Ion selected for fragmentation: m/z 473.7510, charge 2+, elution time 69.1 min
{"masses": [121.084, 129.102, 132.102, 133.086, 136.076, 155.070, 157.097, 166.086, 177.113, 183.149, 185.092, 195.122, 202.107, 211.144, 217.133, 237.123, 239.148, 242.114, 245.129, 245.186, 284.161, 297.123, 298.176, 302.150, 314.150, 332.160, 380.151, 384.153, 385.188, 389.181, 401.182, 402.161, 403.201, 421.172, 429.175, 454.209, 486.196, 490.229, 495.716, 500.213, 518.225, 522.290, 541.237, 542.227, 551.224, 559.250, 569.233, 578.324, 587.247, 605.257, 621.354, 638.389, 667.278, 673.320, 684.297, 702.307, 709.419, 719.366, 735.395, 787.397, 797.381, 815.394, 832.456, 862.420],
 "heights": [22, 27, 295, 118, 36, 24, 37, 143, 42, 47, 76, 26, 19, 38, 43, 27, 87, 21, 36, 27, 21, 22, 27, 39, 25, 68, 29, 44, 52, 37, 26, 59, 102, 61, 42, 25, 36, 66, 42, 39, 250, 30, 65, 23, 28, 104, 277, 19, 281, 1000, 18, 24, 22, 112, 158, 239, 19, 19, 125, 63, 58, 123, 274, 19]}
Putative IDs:
- SPFGTDPLL: 0.99
Chemical formula: C44H67N9O14
Explained intensity: 57%
Backbone bonds with an ion: 7 of 8
Organism: Homo sapiens
Residues the ladder does not order: S1-P2
Peak identities:
132.10	y1
157.10	a2
183.15	int PL-28
185.09	b2
211.14	int PL
217.13	int PF-28
245.13	int PF
245.19	y2
302.15	int PFG
314.15	b3-18
332.16	b3
389.18	b4
421.17	int FGTD
490.23	b5
518.23	int PFGTD
587.25	b6-18
605.26	b6
684.30	b7-18
702.31	b7
787.40	a8
797.38	b8-18
815.39	b8

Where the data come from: In terms of species, the sample is from Homo sapiens. Digestion protocol: none (no protease). Which instrument? Q Exactive.